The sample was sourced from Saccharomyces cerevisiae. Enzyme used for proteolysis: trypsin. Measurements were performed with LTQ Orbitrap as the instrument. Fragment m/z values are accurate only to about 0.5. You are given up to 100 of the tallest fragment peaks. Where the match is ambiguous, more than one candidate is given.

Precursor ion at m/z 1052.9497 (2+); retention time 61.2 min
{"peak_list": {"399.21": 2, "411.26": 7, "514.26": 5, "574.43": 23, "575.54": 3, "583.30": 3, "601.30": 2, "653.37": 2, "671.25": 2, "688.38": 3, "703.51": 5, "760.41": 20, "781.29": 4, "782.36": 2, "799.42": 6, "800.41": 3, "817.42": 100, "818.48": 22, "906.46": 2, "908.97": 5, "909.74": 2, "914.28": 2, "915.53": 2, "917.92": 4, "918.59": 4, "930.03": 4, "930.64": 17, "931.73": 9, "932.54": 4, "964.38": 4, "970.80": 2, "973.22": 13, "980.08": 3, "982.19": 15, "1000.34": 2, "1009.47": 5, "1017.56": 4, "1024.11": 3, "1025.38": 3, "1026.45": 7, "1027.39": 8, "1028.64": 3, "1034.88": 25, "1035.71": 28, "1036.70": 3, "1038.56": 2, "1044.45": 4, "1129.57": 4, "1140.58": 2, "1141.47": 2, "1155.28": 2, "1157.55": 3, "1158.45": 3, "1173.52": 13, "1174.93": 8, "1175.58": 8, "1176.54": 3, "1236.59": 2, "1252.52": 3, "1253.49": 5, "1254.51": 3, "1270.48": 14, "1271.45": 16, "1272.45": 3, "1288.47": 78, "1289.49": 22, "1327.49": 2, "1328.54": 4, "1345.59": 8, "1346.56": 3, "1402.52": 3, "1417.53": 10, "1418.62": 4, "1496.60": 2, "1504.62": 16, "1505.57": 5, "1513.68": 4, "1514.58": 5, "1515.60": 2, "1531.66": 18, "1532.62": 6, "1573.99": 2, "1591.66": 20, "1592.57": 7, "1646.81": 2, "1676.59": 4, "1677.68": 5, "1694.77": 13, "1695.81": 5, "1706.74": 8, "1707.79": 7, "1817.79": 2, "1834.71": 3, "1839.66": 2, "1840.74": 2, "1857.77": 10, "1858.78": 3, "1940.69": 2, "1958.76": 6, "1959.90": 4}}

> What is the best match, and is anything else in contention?
AAQQDSSEDENIGGEYYTK, 0.99

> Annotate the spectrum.
411.26 is y3+ | 574.43 is y4+ | 703.51 is y5+ | 760.41 is y6+ | 930.64 is y8+ | 1173.52 is y10+ | 1417.53 is y12+ | 1504.62 is y13+ | 1591.66 is y14+ | 1706.74 is y15+ | 1834.71 is y16+ | 917.92 is y16++ | 982.19 is y17++ | 1017.56 is y18++ | 399.21 is b4+ | 514.26 is b5+ | 601.30 is b6+ | 688.38 is b7+ | 1175.58 is b11+ | 1345.59 is b13+ | 1402.52 is b14+ | 1531.66 is b15+ | 1694.77 is b16+ | 1857.77 is b17+ | 1958.76 is b18+ | 1026.45 is y9-H2O+ | 1817.79 is y16-NH3+ | 973.22 is y17-H2O++ | 583.30 is b6-H2O+ | 671.25 is b7-NH3+ | 914.28 is b9-H2O+ | 1157.55 is b11-H2O+ | 1327.49 is b13-H2O+ | 1328.54 is b13-NH3+ | 1513.68 is b15-H2O+ | 1514.58 is b15-NH3+ | 1676.59 is b16-H2O+ | 1677.68 is b16-NH3+ | 1839.66 is b17-H2O+ | 1940.69 is b18-H2O+ | 817.42 is y7+ or b8+ | 1270.48 is b12-H2O+ or y11-H2O+ | 1271.45 is b12-NH3+ or y11-NH3+ | 1288.47 is y11+ or b12+ | 575.54 is y4+ isotope | 931.73 is y8+ isotope | 1176.54 is b11+ isotope | 1346.56 is b13+ isotope | 1418.62 is y12+ isotope | 1505.57 is y13+ isotope | 1515.60 is b15-NH3+ isotope | 1532.62 is b15+ isotope | 1592.57 is y14+ isotope | 1695.81 is b16+ isotope | 1707.79 is y15+ isotope | 1858.78 is b17+ isotope | 1959.90 is b18+ isotope

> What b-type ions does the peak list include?
b4, b5, b6, b7, b11, b13, b14, b15, b16, b17 and b18.